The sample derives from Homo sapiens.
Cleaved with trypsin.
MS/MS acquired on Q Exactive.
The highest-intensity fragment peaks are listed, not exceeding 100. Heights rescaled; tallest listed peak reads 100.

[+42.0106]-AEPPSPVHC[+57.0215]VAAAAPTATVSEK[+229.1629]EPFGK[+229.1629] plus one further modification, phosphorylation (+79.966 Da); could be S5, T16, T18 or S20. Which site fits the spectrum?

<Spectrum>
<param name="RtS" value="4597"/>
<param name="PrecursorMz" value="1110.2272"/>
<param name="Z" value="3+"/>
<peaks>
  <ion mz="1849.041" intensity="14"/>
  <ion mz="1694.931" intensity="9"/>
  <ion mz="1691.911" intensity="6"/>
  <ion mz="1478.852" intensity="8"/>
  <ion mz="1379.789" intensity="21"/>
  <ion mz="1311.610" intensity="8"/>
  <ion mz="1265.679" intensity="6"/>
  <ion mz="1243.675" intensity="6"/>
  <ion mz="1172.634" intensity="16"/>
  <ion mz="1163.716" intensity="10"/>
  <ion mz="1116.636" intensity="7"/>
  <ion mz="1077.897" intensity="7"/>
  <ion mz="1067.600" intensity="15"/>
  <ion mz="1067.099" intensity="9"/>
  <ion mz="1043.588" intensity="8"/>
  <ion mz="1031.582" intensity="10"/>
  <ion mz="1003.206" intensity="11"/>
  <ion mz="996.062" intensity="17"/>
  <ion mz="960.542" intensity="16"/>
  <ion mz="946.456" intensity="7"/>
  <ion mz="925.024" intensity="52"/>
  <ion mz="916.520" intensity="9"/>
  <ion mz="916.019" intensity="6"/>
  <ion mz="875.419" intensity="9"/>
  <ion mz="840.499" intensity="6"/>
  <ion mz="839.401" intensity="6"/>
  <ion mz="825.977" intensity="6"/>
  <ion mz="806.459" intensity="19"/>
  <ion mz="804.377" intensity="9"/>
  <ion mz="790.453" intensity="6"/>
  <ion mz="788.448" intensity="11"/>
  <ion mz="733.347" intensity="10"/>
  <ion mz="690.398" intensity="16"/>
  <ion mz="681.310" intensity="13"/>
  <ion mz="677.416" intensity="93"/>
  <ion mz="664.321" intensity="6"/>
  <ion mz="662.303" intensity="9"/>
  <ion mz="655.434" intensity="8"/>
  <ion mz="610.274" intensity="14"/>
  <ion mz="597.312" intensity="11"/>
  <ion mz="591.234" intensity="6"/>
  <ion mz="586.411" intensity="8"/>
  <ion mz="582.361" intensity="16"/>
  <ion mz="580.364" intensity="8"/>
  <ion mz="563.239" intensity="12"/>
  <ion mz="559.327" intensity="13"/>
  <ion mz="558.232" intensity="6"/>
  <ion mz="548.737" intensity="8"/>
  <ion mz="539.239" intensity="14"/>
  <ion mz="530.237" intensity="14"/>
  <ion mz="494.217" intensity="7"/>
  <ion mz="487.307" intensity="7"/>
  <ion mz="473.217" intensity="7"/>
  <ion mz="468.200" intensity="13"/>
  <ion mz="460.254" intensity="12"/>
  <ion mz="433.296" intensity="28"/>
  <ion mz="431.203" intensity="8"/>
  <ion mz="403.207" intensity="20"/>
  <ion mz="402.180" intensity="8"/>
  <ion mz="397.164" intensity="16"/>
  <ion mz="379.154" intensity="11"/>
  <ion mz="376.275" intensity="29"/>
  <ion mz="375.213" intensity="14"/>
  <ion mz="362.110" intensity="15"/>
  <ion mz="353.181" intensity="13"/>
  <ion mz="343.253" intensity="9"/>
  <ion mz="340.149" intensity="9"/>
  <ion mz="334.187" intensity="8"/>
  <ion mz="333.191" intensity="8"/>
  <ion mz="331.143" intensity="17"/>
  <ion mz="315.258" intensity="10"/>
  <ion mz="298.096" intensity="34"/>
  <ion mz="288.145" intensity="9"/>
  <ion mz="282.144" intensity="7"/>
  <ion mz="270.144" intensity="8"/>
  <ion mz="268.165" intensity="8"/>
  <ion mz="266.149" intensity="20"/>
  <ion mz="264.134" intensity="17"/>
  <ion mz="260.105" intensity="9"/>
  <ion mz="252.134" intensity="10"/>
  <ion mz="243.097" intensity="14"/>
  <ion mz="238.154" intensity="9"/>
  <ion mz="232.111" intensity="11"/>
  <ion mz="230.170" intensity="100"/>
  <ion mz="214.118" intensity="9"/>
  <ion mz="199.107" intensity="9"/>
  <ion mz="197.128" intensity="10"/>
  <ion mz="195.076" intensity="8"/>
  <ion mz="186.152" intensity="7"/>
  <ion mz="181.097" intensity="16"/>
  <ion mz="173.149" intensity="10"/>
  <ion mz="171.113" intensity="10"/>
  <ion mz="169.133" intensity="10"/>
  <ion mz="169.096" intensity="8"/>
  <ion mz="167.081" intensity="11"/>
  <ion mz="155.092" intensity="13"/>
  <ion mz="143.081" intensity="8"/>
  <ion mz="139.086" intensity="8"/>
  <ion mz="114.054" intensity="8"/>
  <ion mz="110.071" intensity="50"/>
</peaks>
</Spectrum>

y13^2+ at 925.024, y14^2+ at 960.542 and y15^2+ at 996.062: consistent with S5, not with T16. The modification must be on S5, not on T18, to fit y13^2+ at 925.024, y14^2+ at 960.542 and y15^2+ at 996.062. Take y13^2+ at 925.024, y15^2+ at 996.062 and y8 at 1379.789: this evidence fits S5 and not S20. The peptide is [+42.0106]-AEPPS[+79.9663]PVHC[+57.0215]VAAAAPTATVSEK[+229.1629]EPFGK[+229.1629], with the modification on S5.

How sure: confident, 99%
Ions assigned: 110.071 [Imm-H], 114.054 [b1], 214.118 [internal AAA], 230.170 [tag ion], 243.097 [b2], 252.134 [internal APT-H2O], 270.144 [internal APT], 331.143 [internal C[+57.0215]VA], 334.187 [internal PVH], 340.149 [b3], 362.110 [internal PPS[+79.9663]], 376.275 [y1], 397.164 [internal VHC[+57.0215]], 402.180 [internal C[+57.0215]VAA], 433.296 [y2], 468.200 [internal HC[+57.0215]VA], 494.217 [internal PVHC[+57.0215]], 558.232 [internal PPS[+79.9663]PV], 580.364 [y3], 582.361 [y6^2+], 664.321 [internal PVHC[+57.0215]VA], 677.416 [y4], 690.398 [y8^2+], 788.448 [y5-H2O], 790.453 [y10^2+], 806.459 [y5], 825.977 [y11^2+], 839.401 [b8-H3PO4], 916.019 [y13-H2O^2+], 916.520 [y13-H2O^2+ M+1], 925.024 [y13^2+], 960.542 [y14^2+], 996.062 [y15^2+], 1031.582 [y16^2+], 1067.099 [y17^2+], 1067.600 [y17^2+ M+1], 1116.636 [y18^2+], 1163.716 [y6], 1311.610 [b13-H3PO4], 1379.789 [y8], 1478.852 [y9], 1849.041 [y13]